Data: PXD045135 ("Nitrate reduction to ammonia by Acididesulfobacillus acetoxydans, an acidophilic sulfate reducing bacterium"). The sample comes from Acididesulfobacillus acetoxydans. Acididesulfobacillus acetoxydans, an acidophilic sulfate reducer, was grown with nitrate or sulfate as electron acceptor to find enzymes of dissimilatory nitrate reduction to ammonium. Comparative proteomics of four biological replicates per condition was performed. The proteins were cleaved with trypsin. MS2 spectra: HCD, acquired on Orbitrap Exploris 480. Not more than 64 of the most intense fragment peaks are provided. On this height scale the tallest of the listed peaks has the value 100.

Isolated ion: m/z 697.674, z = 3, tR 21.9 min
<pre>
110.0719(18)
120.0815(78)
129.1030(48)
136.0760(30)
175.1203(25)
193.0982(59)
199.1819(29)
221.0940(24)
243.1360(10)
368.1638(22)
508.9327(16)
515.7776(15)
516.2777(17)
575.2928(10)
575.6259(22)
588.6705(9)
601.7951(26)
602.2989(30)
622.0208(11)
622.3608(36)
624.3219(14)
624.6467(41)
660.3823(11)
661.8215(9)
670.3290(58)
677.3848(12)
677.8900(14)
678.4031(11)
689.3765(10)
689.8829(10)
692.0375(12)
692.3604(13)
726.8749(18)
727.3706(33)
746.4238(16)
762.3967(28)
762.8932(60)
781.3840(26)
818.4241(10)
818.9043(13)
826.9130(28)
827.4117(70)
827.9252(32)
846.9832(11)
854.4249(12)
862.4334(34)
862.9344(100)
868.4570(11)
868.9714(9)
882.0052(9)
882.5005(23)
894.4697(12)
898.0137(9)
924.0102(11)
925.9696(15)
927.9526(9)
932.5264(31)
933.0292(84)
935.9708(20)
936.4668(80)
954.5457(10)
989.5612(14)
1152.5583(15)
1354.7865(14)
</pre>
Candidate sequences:
* GYFAEALHGDLSQQQRDR (confidence 0.99)
Calculated mass: 2089.9930 Da | Intensity explained: 31% | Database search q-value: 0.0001 | Taxon: Acididesulfobacillus acetoxydans
Peak assignments: 120.0815 is Imm-F; 193.0982 is a2; 670.3290 is y11^2; 862.4334 is y15^2; 136.0760 is Imm-Y; 762.3967 is y13^2; 826.9130 is y14^2; 175.1203 is y1; 221.0940 is b2; 368.1638 is b3; 935.9708 is y16^2; 726.8749 is y12^2; 110.0719 is Imm-H; 516.2777 is y8^2 isotope; 515.7776 is y8^2; 575.2928 is y15^3; 661.8215 is y11-17^2